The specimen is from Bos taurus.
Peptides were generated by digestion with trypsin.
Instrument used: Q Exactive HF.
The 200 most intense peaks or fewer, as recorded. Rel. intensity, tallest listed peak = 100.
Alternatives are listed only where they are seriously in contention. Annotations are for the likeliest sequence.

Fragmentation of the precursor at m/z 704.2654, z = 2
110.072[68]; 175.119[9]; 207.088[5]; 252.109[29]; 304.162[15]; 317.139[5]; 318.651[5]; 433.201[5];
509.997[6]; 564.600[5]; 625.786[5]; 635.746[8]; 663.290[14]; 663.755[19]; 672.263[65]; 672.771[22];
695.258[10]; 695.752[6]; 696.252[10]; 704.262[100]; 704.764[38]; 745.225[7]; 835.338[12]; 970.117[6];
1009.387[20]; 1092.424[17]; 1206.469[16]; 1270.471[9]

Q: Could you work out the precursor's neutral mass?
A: M = (m/z − 1.00728) × 2 = 1406.516 Da.

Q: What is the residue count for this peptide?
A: Its length is 11 residues.

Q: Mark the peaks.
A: 110.072: imm. H | 175.119: y1 | 252.109: b2 | 304.162: y2 | 433.201: y3 | 635.746: y10 2+ | 663.290: y5 | 672.263: precursor-CH4SO 2+ | 672.771: precursor-CH4SO 2+ isotope | 695.258: precursor-H2O 2+ | 704.262: precursor 2+ | 704.764: precursor 2+ isotope | 745.225: b6 | 835.338: y7 | 1009.387: y8 | 1092.424: y9-CH4SO | 1206.469: y10-CH4SO | 1270.471: y10

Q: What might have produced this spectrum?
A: HNM[Oxidation]C[Propionamide]GDTEEER
P(correct): 0.99

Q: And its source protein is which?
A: Glutathione S-transferase (GSTM3, Q2KIV8), residues 88 to 98.

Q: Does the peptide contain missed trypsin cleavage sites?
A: None present.

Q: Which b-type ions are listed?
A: b2 and b6.

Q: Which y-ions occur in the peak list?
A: y1, y2, y3, y5, y7, y8 and y10.